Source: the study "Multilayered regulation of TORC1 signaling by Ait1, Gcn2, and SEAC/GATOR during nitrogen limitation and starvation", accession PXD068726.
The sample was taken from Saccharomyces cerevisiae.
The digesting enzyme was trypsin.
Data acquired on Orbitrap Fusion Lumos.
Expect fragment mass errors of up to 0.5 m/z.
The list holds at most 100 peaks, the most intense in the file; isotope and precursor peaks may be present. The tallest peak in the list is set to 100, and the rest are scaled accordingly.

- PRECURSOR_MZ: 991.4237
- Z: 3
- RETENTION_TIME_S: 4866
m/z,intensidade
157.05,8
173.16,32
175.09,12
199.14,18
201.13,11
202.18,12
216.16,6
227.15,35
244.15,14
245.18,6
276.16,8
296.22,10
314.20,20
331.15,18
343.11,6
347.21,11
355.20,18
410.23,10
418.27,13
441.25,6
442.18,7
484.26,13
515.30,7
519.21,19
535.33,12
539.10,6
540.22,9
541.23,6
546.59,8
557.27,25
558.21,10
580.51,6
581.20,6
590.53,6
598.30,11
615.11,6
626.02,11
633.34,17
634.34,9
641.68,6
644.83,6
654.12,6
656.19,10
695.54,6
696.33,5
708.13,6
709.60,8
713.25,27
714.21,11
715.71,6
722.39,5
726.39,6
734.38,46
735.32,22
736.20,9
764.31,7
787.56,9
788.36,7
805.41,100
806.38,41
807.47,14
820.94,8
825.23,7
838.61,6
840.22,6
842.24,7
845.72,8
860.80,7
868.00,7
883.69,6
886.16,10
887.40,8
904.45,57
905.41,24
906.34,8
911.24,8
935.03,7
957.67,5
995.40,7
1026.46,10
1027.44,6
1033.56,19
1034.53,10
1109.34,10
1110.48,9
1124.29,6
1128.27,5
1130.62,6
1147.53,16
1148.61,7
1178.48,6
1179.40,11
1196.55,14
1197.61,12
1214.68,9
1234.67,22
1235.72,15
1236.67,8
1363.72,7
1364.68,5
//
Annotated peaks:
175.09	y_1
276.16	y_2
347.21	y_3
418.27	y_4
519.21	y_5
633.34	y_6
734.38	y_7
805.41	y_8
904.45	y_9
1033.56	y_10
1147.53	y_11
1234.67	y_12
1363.72	y_13
201.13	b_2
1130.62	y_11-NH3
820.94	b_15-H3PO4++
860.80	b_15-H2O++
1178.48	b_22-H3PO4++
173.16	a_2
634.34	y_6 isotope
735.32	y_7 isotope
806.38	y_8 isotope
905.41	y_9 isotope
1034.53	y_10 isotope
1148.61	y_11 isotope
1235.72	y_12 isotope
1364.68	y_13 isotope
Peptide matches:
- TVPEQENDESDTS[Phospho]PESNEVATNTAATR	0.40
- T[Phospho]VPEQENDESDTSPESNEVATNTAATR	0.20
- TVPEQENDES[Phospho]DTSPESNEVATNTAATR	0.20
- TVPEQENDESDT[Phospho]SPESNEVATNTAATR	0.15
The peaks do not settle the modification site.
Protein: U3 small nucleolar RNA-associated protein 22 (UTP22, P53254)
Residues: 49-75
Precursor neutral mass: 2971.249 Da